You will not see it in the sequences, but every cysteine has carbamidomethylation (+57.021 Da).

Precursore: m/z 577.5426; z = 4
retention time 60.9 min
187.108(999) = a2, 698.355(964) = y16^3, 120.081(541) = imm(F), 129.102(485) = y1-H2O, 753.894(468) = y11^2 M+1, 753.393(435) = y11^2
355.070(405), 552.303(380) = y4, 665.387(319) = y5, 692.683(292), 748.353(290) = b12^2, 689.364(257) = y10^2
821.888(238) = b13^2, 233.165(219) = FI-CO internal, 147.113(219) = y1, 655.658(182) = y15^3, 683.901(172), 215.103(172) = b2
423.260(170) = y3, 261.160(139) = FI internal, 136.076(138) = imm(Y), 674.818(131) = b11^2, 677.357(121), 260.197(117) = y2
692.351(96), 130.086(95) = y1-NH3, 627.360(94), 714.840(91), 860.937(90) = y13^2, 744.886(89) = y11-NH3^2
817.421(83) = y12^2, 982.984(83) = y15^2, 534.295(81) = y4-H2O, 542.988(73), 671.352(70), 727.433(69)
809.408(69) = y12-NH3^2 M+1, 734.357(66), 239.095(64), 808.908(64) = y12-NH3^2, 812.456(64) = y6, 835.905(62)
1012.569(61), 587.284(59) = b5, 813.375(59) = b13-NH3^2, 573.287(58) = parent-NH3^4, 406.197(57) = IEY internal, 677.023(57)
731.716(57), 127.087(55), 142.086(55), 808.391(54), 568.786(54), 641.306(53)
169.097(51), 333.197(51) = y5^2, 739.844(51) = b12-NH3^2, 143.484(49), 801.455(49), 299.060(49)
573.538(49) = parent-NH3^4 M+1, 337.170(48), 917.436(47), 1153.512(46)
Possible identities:
  DVKPM[+15.9949]SQQFRDFFIEYLK (0.99)
Modifications: oxidation on M5 | Chemical formula: C107H159N25O30S | Precursor error: +0.3 ppm | Intensity explained: 76% | Taxon: Caenorhabditis elegans | Order not fixed by the main ion series: D1-V2, P4-M5, F9-D11

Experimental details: Sample: Caenorhabditis elegans. Sample details: treatment: BS3 cross-linking; dose: 0.5 mM BS3; extract: in-gel trypsin digest of cross-linked bands. Protein digestion was performed with trypsin. Instrument used: Orbitrap Ascend.